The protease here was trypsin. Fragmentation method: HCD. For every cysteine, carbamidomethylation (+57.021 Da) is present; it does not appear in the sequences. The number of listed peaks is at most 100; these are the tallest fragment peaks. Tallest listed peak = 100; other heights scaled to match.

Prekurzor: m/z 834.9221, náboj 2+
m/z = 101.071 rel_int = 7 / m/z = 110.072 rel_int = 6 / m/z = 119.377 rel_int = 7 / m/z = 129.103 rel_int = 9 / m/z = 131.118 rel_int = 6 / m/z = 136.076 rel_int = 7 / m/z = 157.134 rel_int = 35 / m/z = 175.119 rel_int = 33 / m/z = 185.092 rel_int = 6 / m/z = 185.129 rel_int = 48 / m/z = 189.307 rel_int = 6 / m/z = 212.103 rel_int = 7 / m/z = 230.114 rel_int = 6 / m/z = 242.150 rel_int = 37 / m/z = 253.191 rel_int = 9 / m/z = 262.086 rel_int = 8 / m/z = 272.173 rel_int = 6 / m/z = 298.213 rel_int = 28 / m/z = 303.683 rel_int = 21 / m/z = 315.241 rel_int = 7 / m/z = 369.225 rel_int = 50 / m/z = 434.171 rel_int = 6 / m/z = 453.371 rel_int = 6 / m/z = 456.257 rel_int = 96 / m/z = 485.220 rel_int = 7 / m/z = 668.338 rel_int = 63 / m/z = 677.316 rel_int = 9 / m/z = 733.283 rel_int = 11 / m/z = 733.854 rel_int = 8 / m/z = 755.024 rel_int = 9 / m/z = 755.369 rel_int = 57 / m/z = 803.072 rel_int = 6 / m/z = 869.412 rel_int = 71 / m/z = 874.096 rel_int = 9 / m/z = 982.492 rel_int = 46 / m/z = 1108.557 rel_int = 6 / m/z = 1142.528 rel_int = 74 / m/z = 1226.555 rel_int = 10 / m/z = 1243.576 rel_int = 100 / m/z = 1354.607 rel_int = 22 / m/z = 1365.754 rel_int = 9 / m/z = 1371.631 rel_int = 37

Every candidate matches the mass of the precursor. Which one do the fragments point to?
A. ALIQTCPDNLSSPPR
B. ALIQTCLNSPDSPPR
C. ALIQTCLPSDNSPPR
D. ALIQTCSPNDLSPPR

ALIQTCLNSPDSPPR, option B. Totals of matched b and y ions: 10 for A, 13 for B, 11 for C and 10 for D.

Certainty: 99%
Peak labels: 175.119 y1; 272.173 y2; 369.225 y3; 456.257 y4; 668.338 y6; 755.369 y7; 869.412 y8; 982.492 y9; 1142.528 y10; 1243.576 y11; 1371.631 y12; 185.129 b2; 298.213 b3; 1226.555 y11-17; 1354.607 y12-17; 677.316 y12-18^2+; 733.854 y13-18^2+; 157.134 a2; 185.092 internal SP; 212.103 internal QT-18; 230.114 internal QT; 242.150 internal IQ; 262.086 internal TC; 101.071 immonium Q